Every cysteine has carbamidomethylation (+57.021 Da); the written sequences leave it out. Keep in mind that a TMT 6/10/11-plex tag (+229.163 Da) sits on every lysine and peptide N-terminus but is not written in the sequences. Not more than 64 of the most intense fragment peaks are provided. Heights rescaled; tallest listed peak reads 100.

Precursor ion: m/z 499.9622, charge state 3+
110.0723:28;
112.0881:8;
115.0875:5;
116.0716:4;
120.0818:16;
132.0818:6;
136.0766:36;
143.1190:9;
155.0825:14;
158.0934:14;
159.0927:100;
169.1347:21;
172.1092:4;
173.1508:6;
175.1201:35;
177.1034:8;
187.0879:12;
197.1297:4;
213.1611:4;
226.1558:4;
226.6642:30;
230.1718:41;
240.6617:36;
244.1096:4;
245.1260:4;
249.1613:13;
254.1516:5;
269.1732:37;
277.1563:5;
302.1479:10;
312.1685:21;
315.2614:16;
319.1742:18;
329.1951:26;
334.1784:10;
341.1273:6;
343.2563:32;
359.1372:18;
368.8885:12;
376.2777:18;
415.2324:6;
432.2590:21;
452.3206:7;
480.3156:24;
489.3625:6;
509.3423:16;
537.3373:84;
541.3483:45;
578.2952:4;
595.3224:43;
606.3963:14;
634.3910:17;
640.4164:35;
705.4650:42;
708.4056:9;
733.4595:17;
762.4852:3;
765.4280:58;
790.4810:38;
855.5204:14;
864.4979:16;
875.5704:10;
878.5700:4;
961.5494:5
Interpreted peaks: H immonium at 110.0723; R-NH3 immonium at 112.0881; Y immonium at 136.0766; GP internal at 155.0825; y1-NH3 at 158.0934; PV-CO internal at 169.1347; y1 at 175.1201; PV internal at 197.1297; whole tag at 230.1718; b2++ at 240.6617; y2-NH3 at 245.1260; IY-CO internal at 249.1613; GPV internal at 254.1516; b3++ at 269.1732; IY internal at 277.1563; y3-NH3 at 302.1479; a1 at 315.2614; y3 at 319.1742; GIY internal at 334.1784; b1 at 343.2563; y4-NH3 at 415.2324; y4 at 432.2590; a2 at 452.3206; b2 at 480.3156; a3 at 509.3423; b3 at 537.3373; y5-NH3 at 578.2952; y5 at 595.3224; a4 at 606.3963; b4 at 634.3910; a5 at 705.4650; y6 at 708.4056; b5 at 733.4595; a6 at 762.4852; y7 at 765.4280; b6 at 790.4810; y8 at 864.4979; y9 at 961.5494
Plausible peptides:
  LHGPVGIYIGSR (confidence 99%)
PTMs: only the fixed ones
Mass error: -1.2 ppm
Intensity explained: 65%
Protein match: Xanthine and CO dehydrogenase, maturation factor (coxF, Q0KEI8)
Position in protein: 282-293
Order not fixed by the main ion series: G10-S11

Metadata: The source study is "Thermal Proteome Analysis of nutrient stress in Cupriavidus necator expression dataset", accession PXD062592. Species of origin: Cupriavidus necator H16. Conditions of this sample: strain: H16; material: cells. Proteins were cut into peptides with trypsin. Spectra from Q Exactive. Fragment m/z values are singly charged equivalents where a charge could be assigned, and as recorded otherwise.